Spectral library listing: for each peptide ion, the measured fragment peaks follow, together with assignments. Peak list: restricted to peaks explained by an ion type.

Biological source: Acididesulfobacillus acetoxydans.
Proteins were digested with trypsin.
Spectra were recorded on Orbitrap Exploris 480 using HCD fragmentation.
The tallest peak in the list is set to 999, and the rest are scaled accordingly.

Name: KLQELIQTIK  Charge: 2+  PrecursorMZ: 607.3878
[101.1086,60] [a1];
[102.0562,66] [Imm-E];
[129.1029,999] [y1-H2O];
[130.0871,97] [y1-NH3];
[147.1135,166] [y1];
[242.1896,84] [b2];
[260.1997,48] [y2];
[361.2505,43] [y3];
[477.7937,44] [b8²⁺];
[489.3110,58] [y4];
[602.3980,47] [y5];
[612.3763,68] [b5];
[715.4853,44] [y6];
[844.5325,94] [y7];
[853.5155,46] [b7];
[954.5786,81] [b8];
[972.5786,248] [y8]
Probability: 90%